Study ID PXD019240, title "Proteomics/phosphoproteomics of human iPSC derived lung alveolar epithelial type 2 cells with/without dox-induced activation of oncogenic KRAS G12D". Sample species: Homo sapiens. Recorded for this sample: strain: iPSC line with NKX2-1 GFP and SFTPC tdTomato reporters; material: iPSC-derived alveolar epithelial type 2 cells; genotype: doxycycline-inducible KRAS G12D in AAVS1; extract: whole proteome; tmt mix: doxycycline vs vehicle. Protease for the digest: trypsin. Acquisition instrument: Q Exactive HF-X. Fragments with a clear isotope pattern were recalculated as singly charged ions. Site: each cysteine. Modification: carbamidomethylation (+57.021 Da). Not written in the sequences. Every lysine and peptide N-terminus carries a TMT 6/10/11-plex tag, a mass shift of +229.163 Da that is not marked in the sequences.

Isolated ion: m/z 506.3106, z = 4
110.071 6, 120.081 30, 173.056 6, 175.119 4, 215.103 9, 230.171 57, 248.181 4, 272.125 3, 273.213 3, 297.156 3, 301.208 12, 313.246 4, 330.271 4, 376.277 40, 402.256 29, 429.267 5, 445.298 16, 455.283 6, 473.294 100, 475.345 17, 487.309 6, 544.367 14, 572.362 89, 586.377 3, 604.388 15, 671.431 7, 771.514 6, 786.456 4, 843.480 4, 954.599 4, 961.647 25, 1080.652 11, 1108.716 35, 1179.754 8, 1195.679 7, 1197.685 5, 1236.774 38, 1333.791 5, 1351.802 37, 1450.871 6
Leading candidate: ATAVVDGAFKEVK
Certainty: firm
Elemental formula: C84[13C]12H159N18[15N]3O25; Error: +0.2 ppm; Intensity explained: 91%; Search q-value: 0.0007; Observed mass: 2021.213 Da; Order not shown by the fragments: none
Annotation: {"b3": 473.29, "b4": 572.36, "intact tag": 230.17, "y1": 376.28, "y7": 1236.77, "y8": 1351.80, "y5": 1108.72, "imm. F": 120.08, "b2": 402.26, "y4": 961.65, "y2": 475.35, "a3": 445.30, "y3": 604.39, "a4": 544.37, "b1": 301.21, "internal-VD": 215.10, "y6": 1179.75, "b5": 671.43, "internal-DG": 173.06, "y9": 1450.87, "b3-H2O": 455.28, "internal-KE": 487.31, "y8-H2O": 1333.79, "b7": 843.48, "b6": 786.46, "y3-H2O": 586.38, "internal-VDG": 272.13, "a1": 273.21}